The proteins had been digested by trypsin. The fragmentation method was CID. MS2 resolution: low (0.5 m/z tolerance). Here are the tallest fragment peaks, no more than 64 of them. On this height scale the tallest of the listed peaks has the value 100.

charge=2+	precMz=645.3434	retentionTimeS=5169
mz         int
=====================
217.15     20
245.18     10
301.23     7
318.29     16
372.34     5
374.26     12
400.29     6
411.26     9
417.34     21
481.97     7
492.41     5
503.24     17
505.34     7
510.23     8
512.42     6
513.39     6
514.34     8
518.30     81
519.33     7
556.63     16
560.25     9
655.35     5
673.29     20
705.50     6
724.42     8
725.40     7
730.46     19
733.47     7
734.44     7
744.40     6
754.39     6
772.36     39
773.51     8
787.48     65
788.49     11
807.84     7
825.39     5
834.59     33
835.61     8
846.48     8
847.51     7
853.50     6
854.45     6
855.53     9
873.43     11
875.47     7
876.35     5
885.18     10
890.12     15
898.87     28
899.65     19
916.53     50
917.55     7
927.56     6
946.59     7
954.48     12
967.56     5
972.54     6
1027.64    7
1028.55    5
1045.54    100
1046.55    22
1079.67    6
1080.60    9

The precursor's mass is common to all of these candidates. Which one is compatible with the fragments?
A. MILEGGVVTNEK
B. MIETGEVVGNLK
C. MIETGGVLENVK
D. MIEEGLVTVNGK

Best fit: D

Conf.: 0.99
What each peak is:
y10 1045.54
y5 518.30
y8 787.48
y9 916.53
b7 772.36
y10 iso1 1046.55
y4 417.34
a2 217.15
b6 673.29
y7 730.46
b4 503.24
y3 318.29
b9-H2O 954.48
b3 374.26
b8 873.43
y8 iso1 788.49
b2 245.18
b8-H2O 855.53
b5 560.25
y10-H2O++ 514.34
b7 iso1 773.51
y3-NH3 301.23
y5 iso1 519.33
y10-H2O 1027.64
y9 iso1 917.55
y4-NH3 400.29
b9 972.54
b7-H2O 754.39
a7 744.40
b6-H2O 655.35